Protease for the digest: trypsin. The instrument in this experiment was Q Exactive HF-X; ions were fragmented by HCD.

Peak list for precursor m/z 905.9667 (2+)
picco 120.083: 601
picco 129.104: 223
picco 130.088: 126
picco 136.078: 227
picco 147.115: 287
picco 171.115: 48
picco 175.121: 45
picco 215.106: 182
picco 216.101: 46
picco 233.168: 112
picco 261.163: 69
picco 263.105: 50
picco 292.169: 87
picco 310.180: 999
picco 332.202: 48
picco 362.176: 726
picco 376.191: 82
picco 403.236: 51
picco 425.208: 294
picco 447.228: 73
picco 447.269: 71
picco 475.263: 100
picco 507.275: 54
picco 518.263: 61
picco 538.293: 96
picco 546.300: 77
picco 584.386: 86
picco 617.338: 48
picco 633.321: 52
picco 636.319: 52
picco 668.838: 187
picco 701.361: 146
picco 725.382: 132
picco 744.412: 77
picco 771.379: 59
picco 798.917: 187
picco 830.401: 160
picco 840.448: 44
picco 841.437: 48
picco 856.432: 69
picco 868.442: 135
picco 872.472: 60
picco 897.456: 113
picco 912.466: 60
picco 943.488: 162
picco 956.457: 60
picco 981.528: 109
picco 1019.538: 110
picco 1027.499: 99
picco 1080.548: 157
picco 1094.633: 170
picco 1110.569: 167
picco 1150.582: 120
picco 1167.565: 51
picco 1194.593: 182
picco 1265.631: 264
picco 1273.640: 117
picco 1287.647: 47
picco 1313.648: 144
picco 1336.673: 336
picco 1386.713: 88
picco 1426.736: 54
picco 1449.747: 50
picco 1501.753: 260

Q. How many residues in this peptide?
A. Peptide length = 15 residues.

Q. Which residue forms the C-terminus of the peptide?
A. K, that is, lysine.

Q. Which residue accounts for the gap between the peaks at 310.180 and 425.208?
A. That is a gap of 115.028, so it matches aspartate (D) (residue mass 115.027).

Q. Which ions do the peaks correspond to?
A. 147.115 (y(1)), 310.180 (y(2)), 425.208 (y(3)), 538.293 (y(4)), 701.361 (y(5)), 830.401 (y(6)), 943.488 (y(7)), 1080.548 (y(8)), 1194.593 (y(9)), 1265.631 (y(10)), 633.321 (y(10)^2), 1336.673 (y(11)), 668.838 (y(11)^2), 1449.747 (y(12)), 725.382 (y(12)^2), 798.917 (y(13)^2), 856.432 (y(14)^2), 215.106 (b(2)), 362.176 (b(3)), 475.263 (b(4)), 546.300 (b(5)), 617.338 (b(6)), 868.442 (b(8)), 981.528 (b(9)), 1110.569 (b(10)), 1273.640 (b(11)), 1386.713 (b(12)), 1501.753 (b(13)), 129.104 (y(1)-H2O), 130.088 (y(1)-NH3), 292.169 (y(2)-H2O), 447.269 (a(4)), 840.448 (a(8)), 897.456 (precursor-NH3^2), 233.168 (internal FI-CO), 261.163 (internal FI), 263.105 (internal DF), 332.202 (internal FIA), 376.191 (internal DFI), 403.236 (internal FIAA), 447.228 (internal DFIA), 120.083 (immonium F), 136.078 (immonium Y)

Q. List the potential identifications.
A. VDFIAANHIEYIDYK [0.99]